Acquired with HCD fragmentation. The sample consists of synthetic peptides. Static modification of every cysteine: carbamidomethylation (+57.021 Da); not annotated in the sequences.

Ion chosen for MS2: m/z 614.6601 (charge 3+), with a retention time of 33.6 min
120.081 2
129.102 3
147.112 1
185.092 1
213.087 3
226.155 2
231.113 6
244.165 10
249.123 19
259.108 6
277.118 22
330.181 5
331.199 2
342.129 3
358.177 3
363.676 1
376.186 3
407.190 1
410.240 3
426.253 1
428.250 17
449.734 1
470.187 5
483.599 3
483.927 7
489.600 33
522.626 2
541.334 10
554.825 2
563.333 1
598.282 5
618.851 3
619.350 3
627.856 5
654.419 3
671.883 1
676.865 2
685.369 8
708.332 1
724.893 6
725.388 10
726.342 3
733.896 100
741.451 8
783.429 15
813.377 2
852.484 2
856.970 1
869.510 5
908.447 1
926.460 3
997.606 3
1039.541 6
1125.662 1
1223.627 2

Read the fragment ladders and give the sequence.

Neutral precursor mass: 1840.958 Da, from m/z 614.6601 at charge 3+.

The y series goes from the C-terminus, and its starting value is water plus a proton (19.018):
y1 147.112: +128.094 = K
y2 244.165: +97.053 = P
y3 331.199: +87.034 = S
y4 428.250: +97.051 = P
y5 541.334: +113.084 = L/I
y6 654.419: +113.085 = L/I
y7 741.451: +87.032 = S
y8 869.510: +128.059 = Q
y9 997.606: +128.096 = K
y10 1125.662: +128.056 = Q
Difference between MH+ and the last y ion: 716.30 = a stretch that the mass alone does not identify

b ladder (N-terminus first), start = proton (1.007):
b2 277.118: +276.111 = possibly E + F
b3 376.186: +99.068 = V

Across the two ladders, b 376.186 to the complement of y 1125.662: 341.13 = a stretch that the mass alone does not identify

Sequence with mass gaps: [gap 276.111]V[gap 341.13]QKQSLLPSPK. Any L could be I.

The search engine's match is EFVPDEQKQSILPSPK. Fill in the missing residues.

- EF: calculated 276.111, observed 276.111
- PDE: calculated 341.122, observed 341.13
Its calculated mass is 1840.957 Da, and the precursor gives 1840.958.

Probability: 0.99
Peak labels:
m/z 120.081: imm(F)
m/z 129.102: y1-H2O+
m/z 147.112: y1+
m/z 185.092: int PS
m/z 213.087: int PD
m/z 226.155: y2-H2O+
m/z 244.165: y2+
m/z 249.123: a2+
m/z 259.108: b2-H2O+
m/z 277.118: b2+
m/z 331.199: y3+
m/z 342.129: int PDE
m/z 358.177: b3-H2O+
m/z 376.186: b3+
m/z 410.240: y4-H2O+
m/z 426.253: y8-H2O++
m/z 428.250: y4+
m/z 470.187: int PDEQ
m/z 489.600: y13+++
m/z 522.626: y14+++
m/z 541.334: y5+
m/z 554.825: y10-NH3++
m/z 563.333: y10++
m/z 598.282: int PDEQK
m/z 618.851: y11-H2O++
m/z 619.350: y11-H2O++ iso1
m/z 627.856: y11++
m/z 654.419: y6+
m/z 685.369: y12++
m/z 724.893: y13-H2O++
m/z 725.388: y13-NH3++
m/z 726.342: int PDEQKQ
m/z 733.896: y13++
m/z 741.451: y7+
m/z 783.429: y14++
m/z 852.484: y8-NH3+
m/z 856.970: y15++
m/z 869.510: y8+
m/z 997.606: y9+
m/z 1125.662: y10+